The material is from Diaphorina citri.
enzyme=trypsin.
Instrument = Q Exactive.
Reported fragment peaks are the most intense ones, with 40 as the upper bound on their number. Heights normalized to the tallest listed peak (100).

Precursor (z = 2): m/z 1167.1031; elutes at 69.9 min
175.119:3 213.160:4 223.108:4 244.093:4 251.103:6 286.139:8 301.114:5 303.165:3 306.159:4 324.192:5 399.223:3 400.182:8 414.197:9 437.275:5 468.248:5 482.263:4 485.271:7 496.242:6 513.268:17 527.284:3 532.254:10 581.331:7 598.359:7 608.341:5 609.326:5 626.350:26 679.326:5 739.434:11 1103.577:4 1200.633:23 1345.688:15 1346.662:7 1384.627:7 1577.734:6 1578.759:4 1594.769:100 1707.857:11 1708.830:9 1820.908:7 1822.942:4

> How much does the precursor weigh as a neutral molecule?
In daltons, 2332.192, from (m/z − 1.00728) × 2.

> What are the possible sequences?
{"LGDQVLIPLNTYQAQFPEMR": 0.99}

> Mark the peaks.
mz,ion
175.119,y1
213.160,internal VL
244.093,internal DQ
286.139,b3
301.114,internal GDQ
306.159,y2
400.182,internal GDQV
414.197,b4
485.271,a5
496.242,b5-NH3
513.268,b5
532.254,y4
598.359,a6
608.341,b6-H2O
609.326,b6-NH3
626.350,b6
679.326,y5
739.434,b7
1384.627,y11
1577.734,y13-NH3
1594.769,y13
1707.857,y14

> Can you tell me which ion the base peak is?
The annotation at m/z 1594.769 is y13, which stands for the last 13 residues (PLNTYQAQFPEMR), charge 1+.

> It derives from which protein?
Myc box-dependent-interacting protein 1 (LOC103516683, A0A3Q0J8L9), residues 100 to 119.

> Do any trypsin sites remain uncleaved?
Missed sites: 0.

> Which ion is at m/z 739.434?
mz=739.434; ion=b7; description=the first 7 residues (LGDQVLI), charge 1+